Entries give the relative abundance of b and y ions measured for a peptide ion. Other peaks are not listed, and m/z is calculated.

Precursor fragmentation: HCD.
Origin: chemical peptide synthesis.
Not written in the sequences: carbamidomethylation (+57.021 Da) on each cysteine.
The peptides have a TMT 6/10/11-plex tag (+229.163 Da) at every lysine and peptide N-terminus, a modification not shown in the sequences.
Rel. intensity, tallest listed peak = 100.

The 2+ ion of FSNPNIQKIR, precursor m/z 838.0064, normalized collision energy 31
175.119: 41 y1, 288.203: 7 y2, 377.239: 51 b1, 464.271: 32 b2, 549.353: 26 y7++, 578.314: 77 b3, 606.375: 8 y8++, 645.461: 8 y3,
649.891: 11 y9++, 675.366: 5 b4, 694.409: 12 b8++, 750.951: 23 b9++, 789.409: 11 b5, 886.604: 10 y5, 902.493: 13 b6, 1000.646: 7 y6,
1030.552: 7 b7, 1097.699: 100 y7, 1211.742: 27 y8, 1298.774: 67 y9, 1387.810: 11 b8, 1500.894: 26 b9

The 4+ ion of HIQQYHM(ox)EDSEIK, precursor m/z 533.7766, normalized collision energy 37
184.118: 2 b1++, 245.184: 2 y2++, 304.690: 6 b3++, 346.189: 4 b6+++, 367.229: 24 b1, 368.719: 10 b4++, 376.276: 100 y1, 395.201: 4 b7+++,
438.215: 4 b8+++, 450.250: 3 b5++, 476.557: 7 b9+++, 480.313: 11 b2, 489.360: 42 y2, 505.568: 3 b10+++, 518.780: 18 b6++, 592.298: 7 b7++,
608.372: 7 b3, 618.402: 6 y3, 656.819: 5 b8++, 705.434: 5 y4, 714.332: 13 b9++, 736.430: 8 b4, 757.848: 5 b10++, 820.461: 2 y5,
822.370: 3 b11++, 899.494: 14 b5, 949.504: 1 y6, 1036.553: 3 b6

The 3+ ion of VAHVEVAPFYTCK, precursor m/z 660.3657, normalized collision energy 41
269.171: 73 b3++, 318.705: 32 b4++, 329.239: 16 b1, 376.276: 27 y1, 383.226: 100 b5++, 400.276: 46 b2, 432.761: 18 b6++, 468.279: 6 b7++,
536.306: 39 y2, 537.335: 93 b3, 636.403: 16 b4, 637.354: 42 y3, 765.446: 33 b5, 800.417: 33 y4, 864.514: 12 b6, 935.551: 8 b7,
947.486: 13 y5, 1044.539: 17 y6, 1115.576: 2 y7

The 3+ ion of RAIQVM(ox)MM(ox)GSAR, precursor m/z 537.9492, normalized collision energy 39
175.119: 91 y1, 193.639: 27 b1++, 229.158: 17 b2++, 246.156: 14 y2, 269.126: 2 y5++, 285.700: 18 b3++, 333.188: 9 y3, 349.729: 100 b4++,
386.271: 15 b1, 390.210: 52 y4, 399.263: 44 b5++, 457.308: 6 b2, 472.781: 20 b6++, 537.245: 4 y5, 538.301: 14 b7++, 570.393: 32 b3,
668.285: 3 y6, 698.451: 39 b4, 797.519: 12 b5, 944.555: 2 b6

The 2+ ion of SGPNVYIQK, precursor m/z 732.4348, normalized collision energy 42
317.202: 74 b1, 374.224: 59 b2, 376.276: 83 y1, 504.334: 77 y2, 585.319: 100 b4, 617.418: 50 y3, 684.388: 84 b5, 780.482: 39 y4,
847.451: 67 b6, 879.550: 10 y5, 960.535: 18 b7, 993.593: 2 y6, 1088.594: 7 b8, 1090.646: 5 y7, 1147.667: 7 y8

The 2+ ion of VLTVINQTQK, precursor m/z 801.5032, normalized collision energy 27
329.239: 100 b1, 376.276: 40 y1, 442.323: 63 b2, 504.334: 23 y2, 530.322: 1 y7++, 543.370: 45 b3, 605.382: 27 y3, 637.388: 3 y9++,
642.439: 52 b4, 733.441: 16 y4, 755.523: 36 b5, 847.484: 41 y5, 869.566: 11 b6, 960.568: 28 y6, 997.624: 7 b7, 1059.636: 11 y7,
1098.672: 5 b8, 1160.684: 19 y8, 1226.731: 5 b9, 1273.768: 21 y9